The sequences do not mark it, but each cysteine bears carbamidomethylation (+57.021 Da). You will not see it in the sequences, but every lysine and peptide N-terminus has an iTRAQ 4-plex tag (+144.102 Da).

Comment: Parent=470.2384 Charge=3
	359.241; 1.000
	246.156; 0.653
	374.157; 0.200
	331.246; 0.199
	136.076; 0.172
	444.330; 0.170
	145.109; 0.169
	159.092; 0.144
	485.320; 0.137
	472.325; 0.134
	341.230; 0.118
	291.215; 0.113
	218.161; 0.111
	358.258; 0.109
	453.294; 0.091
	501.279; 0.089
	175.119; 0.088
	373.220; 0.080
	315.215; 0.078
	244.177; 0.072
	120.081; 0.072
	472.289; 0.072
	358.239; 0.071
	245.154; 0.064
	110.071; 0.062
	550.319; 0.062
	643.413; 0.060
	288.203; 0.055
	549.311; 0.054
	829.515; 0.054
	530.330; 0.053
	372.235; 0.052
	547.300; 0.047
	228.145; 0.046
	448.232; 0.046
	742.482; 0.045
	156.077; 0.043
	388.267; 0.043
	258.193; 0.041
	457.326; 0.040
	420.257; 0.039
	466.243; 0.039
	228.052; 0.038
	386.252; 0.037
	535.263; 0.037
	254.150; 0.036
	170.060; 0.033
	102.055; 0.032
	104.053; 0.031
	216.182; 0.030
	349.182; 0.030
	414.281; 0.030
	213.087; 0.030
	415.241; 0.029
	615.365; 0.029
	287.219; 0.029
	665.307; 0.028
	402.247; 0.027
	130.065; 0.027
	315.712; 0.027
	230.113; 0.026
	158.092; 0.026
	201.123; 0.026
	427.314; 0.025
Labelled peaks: 175.119 -> y1+, 349.182 -> y3+, 535.263 -> y4+, 244.177 -> b1+, 373.220 -> b2+, 501.279 -> b3+, 158.092 -> y1-NH3+, 216.182 -> a1+, 102.055 -> imm. E, 104.053 -> imm. M, 159.092 -> imm. W, 145.109 -> tag ion
Proposed sequence: VEQLMEWSSR, probable, 90%
Modified residues: only the fixed ones | Molecular formula: C58[13C]3H97N16[15N]O19S | Monoisotopic mass: 1407.6938 Da | Precursor mass error: -0.3 ppm | Explained intensity: 14% | From protein: Dolichyl-diphosphooligosaccharide--protein glycosyltransferase subunit TUSC3 (Tusc3, Q8BTV1) | Protein positions: 53-62 | Protein's organism: Mus musculus | Precursor neutral mass: 1407.693 Da | Residues whose order the peaks leave open: L4-E6

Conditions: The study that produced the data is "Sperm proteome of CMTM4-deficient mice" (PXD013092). Sample origin: Mus musculus. Sample details: material: sperm; itraq mix: Cmtm4 knockout and wild type. Proteolysis was carried out with trypsin. The data come from Q Exactive.